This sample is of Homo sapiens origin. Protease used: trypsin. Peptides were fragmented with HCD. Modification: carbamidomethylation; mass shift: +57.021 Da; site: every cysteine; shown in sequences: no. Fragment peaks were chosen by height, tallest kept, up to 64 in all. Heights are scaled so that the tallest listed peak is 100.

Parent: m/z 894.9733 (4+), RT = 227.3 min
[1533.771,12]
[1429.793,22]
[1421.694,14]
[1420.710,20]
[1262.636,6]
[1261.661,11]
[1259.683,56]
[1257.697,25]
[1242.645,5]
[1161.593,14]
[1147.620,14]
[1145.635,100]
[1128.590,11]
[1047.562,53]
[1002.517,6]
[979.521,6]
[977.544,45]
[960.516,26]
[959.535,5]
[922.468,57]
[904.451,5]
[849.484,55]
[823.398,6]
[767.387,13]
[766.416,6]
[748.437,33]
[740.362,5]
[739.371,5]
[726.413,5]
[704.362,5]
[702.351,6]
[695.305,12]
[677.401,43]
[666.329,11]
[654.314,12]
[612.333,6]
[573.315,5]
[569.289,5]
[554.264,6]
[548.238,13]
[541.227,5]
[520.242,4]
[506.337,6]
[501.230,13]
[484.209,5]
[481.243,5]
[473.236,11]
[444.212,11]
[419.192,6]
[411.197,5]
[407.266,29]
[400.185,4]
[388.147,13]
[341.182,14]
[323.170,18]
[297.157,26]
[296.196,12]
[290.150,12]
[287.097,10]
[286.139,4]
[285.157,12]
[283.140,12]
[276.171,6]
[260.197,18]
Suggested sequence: FAAEEFKVPAATSAIITN(+0.98)DGIGINPAQTAGNVFLK
Confidence: high
Also possible: FAAEEFKVPAATSAIITNDGIGINPAQTAGNVFLK selected as M+1 (very low)
Modifications: deamidation on N18; Elemental formula: C162H254N40O51; Calculated monoisotopic mass: 3575.8512 Da; Precursor mass error: +3.6 ppm; Precursor neutral mass: 3575.864 Da; Order taken from the database: F1-A3, P9-A11, S13-A14, I15-I21, G22-I23, P25-A26, G30-N31, L34-K35
Peaks accounted for (best match):
  260.197 y2+
  276.171 internal-FK
  283.140 internal-NPA
  285.157 internal-GIN
  286.139 internal-DGI
  290.150 b3+
  297.157 internal-PAQ
  341.182 internal-PAAT
  407.266 y3+
  411.197 internal-NPAQ
  419.192 b4+
  506.337 y4+
  520.242 a5+
  548.238 b5+
  573.315 y11++
  666.329 b13-H2O++
  677.401 y6+
  695.305 b6+
  702.351 b14-NH3++
  748.437 y7+
  823.398 b7+
  849.484 y8+
  904.451 b8-H2O+
  922.468 b8+
  959.535 y9-H2O+
  960.516 y9-NH3+
  977.544 y9+
  1128.590 y11-NH3+
  1145.635 y11+
  1161.593 b11+
  1242.645 y12-NH3+
  1259.683 y12+
  1262.636 b12+
  1420.710 b14+
  1429.793 y14+